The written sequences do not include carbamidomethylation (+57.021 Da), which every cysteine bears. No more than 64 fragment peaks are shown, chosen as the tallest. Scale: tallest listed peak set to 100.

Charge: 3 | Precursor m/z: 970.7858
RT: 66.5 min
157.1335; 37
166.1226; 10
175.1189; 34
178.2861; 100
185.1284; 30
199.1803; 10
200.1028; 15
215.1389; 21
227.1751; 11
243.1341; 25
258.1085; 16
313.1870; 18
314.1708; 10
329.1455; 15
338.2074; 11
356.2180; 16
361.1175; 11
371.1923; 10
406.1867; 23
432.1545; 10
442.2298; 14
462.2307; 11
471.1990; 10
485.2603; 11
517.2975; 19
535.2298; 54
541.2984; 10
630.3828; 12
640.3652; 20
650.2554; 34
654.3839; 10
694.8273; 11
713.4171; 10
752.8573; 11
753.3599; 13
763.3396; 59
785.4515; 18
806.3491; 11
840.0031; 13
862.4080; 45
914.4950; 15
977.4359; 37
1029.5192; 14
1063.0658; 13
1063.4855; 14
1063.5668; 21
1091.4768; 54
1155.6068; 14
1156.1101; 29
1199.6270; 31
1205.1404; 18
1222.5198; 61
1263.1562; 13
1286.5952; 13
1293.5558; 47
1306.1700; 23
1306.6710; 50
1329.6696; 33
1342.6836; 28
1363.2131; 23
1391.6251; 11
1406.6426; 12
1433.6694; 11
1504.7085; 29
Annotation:
y10: 1222.5198
y6: 763.3396
y9: 1091.4768
y4: 535.2298
y11: 1293.5558
y7: 862.4080
a2: 157.1335
y8: 977.4359
y1: 175.1189
y5: 650.2554
b2: 185.1284
b14: 1504.7085
y3: 406.1867
int(LT): 215.1389
b3: 313.1870
int(QE): 258.1085
int(AQE): 329.1455
int(AQ): 200.1028
b4: 442.2298
b14^2+ M+1: 753.3599
b12: 1286.5952
y12: 1406.6426
b13: 1433.6694
b14^2+: 752.8573
int(MND): 361.1175
int(AMND): 432.1545
int(HDAF): 471.1990
Likeliest peptide: IAQESGLTYHDAFALAMNDVLDEACR, 0.99
PTMs: only the fixed ones
Matched intensity: 51%
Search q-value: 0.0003
Protein's organism: Escherichia coli
Observed mass: 2909.336 Da

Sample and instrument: The specimen is from Escherichia coli. Conditions of this sample: run type: fraction series; strain: K12; material: affinity pull-down eluate from cell lysate; genotype: SPA-tagged yacL; treatment: anti-FLAG pull-down, bait YacL; extract: sulfo-SDA crosslinked tryptic peptides, peptide size exclusion fraction; fraction: SEC fraction 07. Protein cleavage by trypsin. MS used: Orbitrap Fusion Lumos.